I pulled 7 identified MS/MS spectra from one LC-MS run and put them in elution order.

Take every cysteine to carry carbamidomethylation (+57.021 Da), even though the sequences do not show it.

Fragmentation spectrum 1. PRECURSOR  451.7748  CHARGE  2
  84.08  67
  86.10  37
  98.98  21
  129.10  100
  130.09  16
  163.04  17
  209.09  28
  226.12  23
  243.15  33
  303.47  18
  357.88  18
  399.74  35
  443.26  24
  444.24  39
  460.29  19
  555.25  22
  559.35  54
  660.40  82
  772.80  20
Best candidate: NKTVSVVR
Confidence: 90%
Precursor error: +0.6 ppm
Precursor neutral mass: 901.535 Da
Stretches of unproven order: N1-K2, S5-R8
Fragment assignments: {"immonium K-NH3": 84.08, "b2-NH3+": 226.12, "b2+": 243.15, "b4+": 443.26, "y4+": 460.29, "y5+": 559.35, "y6+": 660.40}

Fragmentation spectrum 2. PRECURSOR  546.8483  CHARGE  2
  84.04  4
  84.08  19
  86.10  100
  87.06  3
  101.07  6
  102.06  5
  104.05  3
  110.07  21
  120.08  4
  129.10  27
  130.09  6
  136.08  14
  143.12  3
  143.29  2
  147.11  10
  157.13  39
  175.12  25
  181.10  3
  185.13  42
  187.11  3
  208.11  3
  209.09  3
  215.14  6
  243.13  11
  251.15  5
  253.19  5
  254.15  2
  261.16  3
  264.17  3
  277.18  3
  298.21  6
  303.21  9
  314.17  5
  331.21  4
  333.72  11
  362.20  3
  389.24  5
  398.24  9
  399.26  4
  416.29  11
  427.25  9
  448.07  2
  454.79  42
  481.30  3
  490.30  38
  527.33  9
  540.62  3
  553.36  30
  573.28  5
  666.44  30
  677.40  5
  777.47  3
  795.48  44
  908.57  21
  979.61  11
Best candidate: IAIELHLKR
Confidence: 99%
Precursor error: +0.5 ppm
Precursor neutral mass: 1091.682 Da
Stretches of unproven order: none
Fragment assignments: {"immonium E-H2O": 84.04, "immonium K-NH3": 84.08, "immonium L/I": 86.10, "immonium E": 102.06, "immonium H": 110.07, "a2+": 157.13, "y1+": 175.12, "b2+": 185.13, "int. IE-CO": 215.14, "int. IE": 243.13, "int. LH": 251.15, "y4++": 277.18, "b3+": 298.21, "y2+": 303.21, "int. AIE": 314.17, "y5++": 333.72, "y6-H2O++": 389.24, "y6++": 398.24, "a4+": 399.26, "y3+": 416.29, "b4+": 427.25, "y7++": 454.79, "y8-H2O++": 481.30, "y8++": 490.30, "y4+": 553.36, "y5+": 666.44, "b6+": 677.40, "y6-H2O+": 777.47, "y6+": 795.48, "y7+": 908.57, "y8+": 979.61}

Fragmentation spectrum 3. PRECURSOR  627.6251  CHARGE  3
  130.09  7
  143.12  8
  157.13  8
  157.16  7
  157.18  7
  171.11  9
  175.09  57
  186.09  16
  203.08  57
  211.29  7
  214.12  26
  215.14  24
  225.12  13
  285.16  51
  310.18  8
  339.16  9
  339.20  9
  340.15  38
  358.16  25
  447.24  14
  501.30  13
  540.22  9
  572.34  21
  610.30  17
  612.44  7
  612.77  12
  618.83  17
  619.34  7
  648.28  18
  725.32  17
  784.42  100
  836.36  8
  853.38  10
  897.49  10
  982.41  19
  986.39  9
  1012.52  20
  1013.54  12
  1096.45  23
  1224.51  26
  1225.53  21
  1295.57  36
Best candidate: AMVNAVAGANEQDYHYK
Confidence: 99%
Precursor error: +0.6 ppm
Precursor neutral mass: 1879.853 Da
Stretches of unproven order: A1-M2, V3-V6, G8-A9, Y16-K17
Fragment assignments: {"y1-NH3+": 130.09, "int. AV-CO": 143.12, "int. AV": 171.11, "a2+": 175.09, "int. NA": 186.09, "b2+": 203.08, "int. VN": 214.12, "int. VNA": 285.16, "y2+": 310.18, "y3+": 447.24, "y8-NH3++": 540.22, "y4+": 610.30, "y10++": 612.77, "y11++": 648.28, "y5+": 725.32, "y6-NH3+": 836.36, "y6+": 853.38, "y7+": 982.41, "y8+": 1096.45, "y10+": 1224.51, "y11+": 1295.57}

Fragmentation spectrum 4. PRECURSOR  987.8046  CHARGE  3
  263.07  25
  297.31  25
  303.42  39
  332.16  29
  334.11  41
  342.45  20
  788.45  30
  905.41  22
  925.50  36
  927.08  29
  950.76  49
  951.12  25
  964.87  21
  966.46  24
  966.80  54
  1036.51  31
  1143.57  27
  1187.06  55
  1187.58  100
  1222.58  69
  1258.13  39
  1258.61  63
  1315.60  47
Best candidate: LAM[Oxidation]DAASSEFYNKEDGKYHLSGEGVVK
Confidence: 90%
Precursor error: +1.9 ppm
Precursor neutral mass: 2960.392 Da
Stretches of unproven order: L1-M3, S8-Y18, L20-K27
Fragment assignments: {"b3+": 332.16, "int. AM[Oxidation]D": 334.11, "y8+": 788.45, "y9+": 925.50, "y20++": 1143.57, "y21++": 1187.06, "y21++ iso1": 1187.58, "y22++": 1222.58, "y23++": 1258.13, "y24++": 1315.60}

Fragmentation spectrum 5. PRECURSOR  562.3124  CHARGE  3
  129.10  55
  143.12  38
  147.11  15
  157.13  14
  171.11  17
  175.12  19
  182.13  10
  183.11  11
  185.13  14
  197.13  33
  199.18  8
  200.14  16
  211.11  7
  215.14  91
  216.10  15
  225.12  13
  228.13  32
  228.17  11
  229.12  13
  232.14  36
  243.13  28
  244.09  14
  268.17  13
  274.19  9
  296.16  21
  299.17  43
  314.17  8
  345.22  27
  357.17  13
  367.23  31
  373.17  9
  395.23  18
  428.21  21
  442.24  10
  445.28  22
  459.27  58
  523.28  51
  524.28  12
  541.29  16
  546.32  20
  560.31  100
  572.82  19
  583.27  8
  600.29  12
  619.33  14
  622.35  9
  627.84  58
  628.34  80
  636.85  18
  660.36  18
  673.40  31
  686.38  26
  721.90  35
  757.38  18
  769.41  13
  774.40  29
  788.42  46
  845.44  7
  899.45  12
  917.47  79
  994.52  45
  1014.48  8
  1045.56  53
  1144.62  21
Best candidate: ELAVQVKEDITNIGR
Confidence: 99%
Precursor error: -0.1 ppm
Precursor neutral mass: 1683.915 Da
Stretches of unproven order: E1-L2
Fragment assignments: {"int. AV-CO": 143.12, "int. AV": 171.11, "y1+": 175.12, "int. VQ-CO": 200.14, "a2+": 215.14, "int. TN": 216.10, "b2-H2O+": 225.12, "int. VQ": 228.13, "int. VK": 228.17, "int. DI": 229.12, "y2+": 232.14, "b2+": 243.13, "b3-H2O+": 296.16, "b3+": 314.17, "y3+": 345.22, "int. KED": 373.17, "b4-H2O+": 395.23, "y4-NH3+": 442.24, "y4+": 459.27, "y9++": 523.28, "b5+": 541.29, "y5+": 560.31, "y10++": 572.82, "b6-H2O+": 622.35, "y11-H2O++": 627.84, "y11-NH3++": 628.34, "y11++": 636.85, "y6+": 673.40, "y12++": 686.38, "y13++": 721.90, "y7+": 788.42, "y8-H2O+": 899.45, "y8+": 917.47, "b9-H2O+": 994.52, "y9+": 1045.56, "y10+": 1144.62}
Probably mixed in: LANEILDAANNTGAAVK, 3+, precursor 562.30. Ions: y1+ 147.11, b2+ 185.13, b3+ 299.17, b4+ 428.21, y6+ 546.32, y7+ 660.36, b7+ 769.41, y8+ 774.40, y9+ 845.44

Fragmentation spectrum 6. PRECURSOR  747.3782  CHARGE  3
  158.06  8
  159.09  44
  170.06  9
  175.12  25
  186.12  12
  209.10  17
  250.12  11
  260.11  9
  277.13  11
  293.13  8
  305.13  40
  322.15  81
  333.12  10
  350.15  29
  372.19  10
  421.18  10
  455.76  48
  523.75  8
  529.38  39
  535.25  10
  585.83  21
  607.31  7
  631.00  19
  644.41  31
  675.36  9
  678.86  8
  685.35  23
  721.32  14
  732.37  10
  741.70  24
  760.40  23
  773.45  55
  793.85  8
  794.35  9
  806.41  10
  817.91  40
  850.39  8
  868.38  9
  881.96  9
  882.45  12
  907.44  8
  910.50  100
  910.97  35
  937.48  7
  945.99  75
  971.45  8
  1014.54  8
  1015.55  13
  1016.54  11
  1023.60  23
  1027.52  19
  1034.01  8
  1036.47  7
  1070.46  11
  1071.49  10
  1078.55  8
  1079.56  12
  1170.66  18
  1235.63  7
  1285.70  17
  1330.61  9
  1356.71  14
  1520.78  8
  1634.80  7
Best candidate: WYAGKDYADFLHEDLKIR
Confidence: 99%
Precursor error: +2.9 ppm
Precursor neutral mass: 2239.113 Da
Stretches of unproven order: L15-I17
Fragment assignments: {"immonium W": 159.09, "y1+": 175.12, "int. GK": 186.12, "a2+": 322.15, "b2+": 350.15, "int. AGKD": 372.19, "b3+": 421.18, "y7++": 455.76, "y4+": 529.38, "y9++": 585.83, "y16+++": 631.00, "y5+": 644.41, "y11++": 678.86, "y17+++": 685.35, "b6+": 721.32, "p-NH3+++": 741.70, "y12++": 760.40, "y6+": 773.45, "y13++": 817.91, "y14++": 881.96, "y14++ iso1": 882.45, "y7+": 910.50, "y16-NH3++": 937.48, "y16++": 945.99, "y8+": 1023.60, "y17++": 1027.52, "b9+": 1070.46, "y9+": 1170.66, "y10+": 1285.70, "b11+": 1330.61, "y11+": 1356.71, "y13+": 1634.80}

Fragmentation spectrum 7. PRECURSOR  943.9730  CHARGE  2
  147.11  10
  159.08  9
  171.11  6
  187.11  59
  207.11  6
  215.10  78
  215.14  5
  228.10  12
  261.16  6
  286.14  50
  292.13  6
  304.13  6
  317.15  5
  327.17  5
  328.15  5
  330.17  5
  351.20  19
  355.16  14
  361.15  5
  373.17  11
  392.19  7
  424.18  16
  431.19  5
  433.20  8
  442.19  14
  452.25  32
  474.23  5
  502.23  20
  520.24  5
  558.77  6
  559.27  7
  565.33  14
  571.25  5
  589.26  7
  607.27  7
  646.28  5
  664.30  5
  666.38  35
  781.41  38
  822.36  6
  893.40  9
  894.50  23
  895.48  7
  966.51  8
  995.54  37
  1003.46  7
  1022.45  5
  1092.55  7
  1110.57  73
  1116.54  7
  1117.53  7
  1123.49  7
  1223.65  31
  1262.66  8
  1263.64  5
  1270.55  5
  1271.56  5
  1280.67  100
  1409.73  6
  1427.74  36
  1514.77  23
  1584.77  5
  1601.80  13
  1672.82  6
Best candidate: DVASSFGLDTIDTLTGFK
Confidence: 99%
Precursor error: +0.3 ppm
Precursor neutral mass: 1885.931 Da
Stretches of unproven order: D1-V2, G16-F17
Fragment assignments: {"y1+": 147.11, "int. AS": 159.08, "int. VA": 171.11, "a2+": 187.11, "b2+": 215.10, "int. TI": 215.14, "b3+": 286.14, "int. SFG": 292.13, "int. LDT": 330.17, "y3+": 351.20, "b4-H2O+": 355.16, "b4+": 373.17, "int. FGLD": 433.20, "b5-H2O+": 442.19, "y4+": 452.25, "y5+": 565.33, "b6-H2O+": 589.26, "b6+": 607.27, "b7-H2O+": 646.28, "b7+": 664.30, "y6+": 666.38, "y7+": 781.41, "y8+": 894.50, "y9+": 995.54, "y10-H2O+": 1092.55, "y10+": 1110.57, "y11+": 1223.65, "y12-H2O+": 1262.66, "y12-NH3+": 1263.64, "y12+": 1280.67, "y13-H2O+": 1409.73, "y13+": 1427.74, "y14+": 1514.77, "y15-NH3+": 1584.77, "y15+": 1601.80}

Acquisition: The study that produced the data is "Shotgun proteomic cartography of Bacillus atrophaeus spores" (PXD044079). The origin of the sample is Bacillus atrophaeus ATCC 9372. Recorded for this sample: strain: ATCC 9372; material: spores; extract: SDS-PAGE single band, trypsin digest. The protease used was trypsin. Acquired on Q Exactive HF.